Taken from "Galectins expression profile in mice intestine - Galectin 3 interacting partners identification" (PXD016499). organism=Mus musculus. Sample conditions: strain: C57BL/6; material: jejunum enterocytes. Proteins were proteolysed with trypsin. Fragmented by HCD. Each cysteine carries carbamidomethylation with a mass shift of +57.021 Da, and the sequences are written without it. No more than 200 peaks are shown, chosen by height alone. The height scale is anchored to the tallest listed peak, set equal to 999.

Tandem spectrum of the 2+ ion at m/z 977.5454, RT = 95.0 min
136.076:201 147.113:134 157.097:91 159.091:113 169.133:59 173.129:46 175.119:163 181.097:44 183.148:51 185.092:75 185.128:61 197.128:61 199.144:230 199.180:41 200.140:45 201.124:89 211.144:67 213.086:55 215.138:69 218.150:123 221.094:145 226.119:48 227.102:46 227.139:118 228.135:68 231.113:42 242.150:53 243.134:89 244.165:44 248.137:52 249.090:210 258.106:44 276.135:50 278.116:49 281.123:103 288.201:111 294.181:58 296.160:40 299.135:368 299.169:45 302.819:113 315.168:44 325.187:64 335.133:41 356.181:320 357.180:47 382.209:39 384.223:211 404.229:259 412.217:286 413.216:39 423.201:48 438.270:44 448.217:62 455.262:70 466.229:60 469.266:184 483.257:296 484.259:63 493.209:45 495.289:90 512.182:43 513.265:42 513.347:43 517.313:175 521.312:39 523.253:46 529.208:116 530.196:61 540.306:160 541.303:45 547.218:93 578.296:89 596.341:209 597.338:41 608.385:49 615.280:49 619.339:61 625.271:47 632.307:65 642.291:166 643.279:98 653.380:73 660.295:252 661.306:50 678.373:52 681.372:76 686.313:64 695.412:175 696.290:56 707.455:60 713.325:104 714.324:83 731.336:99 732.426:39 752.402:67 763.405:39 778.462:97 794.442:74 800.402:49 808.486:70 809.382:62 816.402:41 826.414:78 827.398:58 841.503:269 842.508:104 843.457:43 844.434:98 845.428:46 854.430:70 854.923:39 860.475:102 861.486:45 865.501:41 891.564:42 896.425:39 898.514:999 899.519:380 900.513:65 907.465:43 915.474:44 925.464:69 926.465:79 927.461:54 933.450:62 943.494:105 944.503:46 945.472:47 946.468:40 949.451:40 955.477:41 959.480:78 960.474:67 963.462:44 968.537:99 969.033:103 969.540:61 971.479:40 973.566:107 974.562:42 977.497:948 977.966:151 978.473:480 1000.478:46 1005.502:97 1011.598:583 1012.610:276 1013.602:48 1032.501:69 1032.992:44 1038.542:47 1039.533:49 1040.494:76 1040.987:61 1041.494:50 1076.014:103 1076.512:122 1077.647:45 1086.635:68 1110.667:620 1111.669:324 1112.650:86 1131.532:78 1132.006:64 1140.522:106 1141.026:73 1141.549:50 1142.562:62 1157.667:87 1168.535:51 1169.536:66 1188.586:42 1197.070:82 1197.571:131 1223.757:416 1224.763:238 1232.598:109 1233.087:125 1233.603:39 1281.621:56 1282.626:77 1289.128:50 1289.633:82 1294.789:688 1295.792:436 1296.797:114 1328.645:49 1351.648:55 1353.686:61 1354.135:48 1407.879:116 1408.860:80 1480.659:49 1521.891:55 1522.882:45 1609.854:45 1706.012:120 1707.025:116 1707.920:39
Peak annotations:
- y1, 147.113
- immonium W, 159.091
- b2-CH4SO, 185.092
- IA internal, 185.128
- y2-H2O, 200.140
- y2-NH3, 201.124
- y2, 218.150
- a2, 221.094
- NI internal, 228.135
- b2, 249.090
- PSN-H2O internal, 281.123
- PSN internal, 299.135
- NIA internal, 299.169
- SNI internal, 315.168
- PNL internal, 325.187
- LGPN internal, 382.209
- y3, 404.229
- PSNI internal, 412.217
- PSNI internal iso1, 413.216
- PNLL internal, 438.270
- PSNIA internal, 483.257
- PSNIA internal iso1, 484.259
- y4, 517.313
- b5-H2O, 529.208
- b5-NH3, 530.196
- b5, 547.218
- PSNIAI internal, 596.341
- a6, 632.307
- b6-H2O, 642.291
- b6-NH3, 643.279
- b6, 660.295
- b7-H2O, 713.325
- b7-H2O iso1, 714.324
- b7, 731.336
- b8-H2O, 826.414
- b8-NH3, 827.398
- y8, 898.514
- y8 iso1, 899.519
- b9-NH3, 926.465
- b9-NH3 iso1, 927.461
- b9, 943.494
- b9 iso1, 944.503
- parent-H2O++, 968.537
- parent-H2O++ iso1, 969.033
- parent-H2O++ iso2, 969.540
- y9, 1011.598
- y9 iso1, 1012.610
- y10, 1110.667
- y10 iso1, 1111.669
- y11, 1223.757
- y11 iso1, 1224.763
- y12, 1294.789
- y12 iso1, 1295.792
- y12 iso2, 1296.797
- y13, 1407.879
- y16, 1706.012
- y16 iso1, 1707.025
ID: M(ox)TPSNIAIVLGPNLLWAK
ID confidence: 99%
Alternative assignments: none
Molecular formula: C90H148N22O24S | Calculated monoisotopic mass: 1953.0758 Da | Explained intensity: 47% | Bonds covered: 11 of 17 | Protein: Rho GTPase-activating protein 17 (Arhgap17, Q3UIA2) | Position in protein: 394-411 | Residues the ladder does not order: M1-T2, P3-N5, G11-L14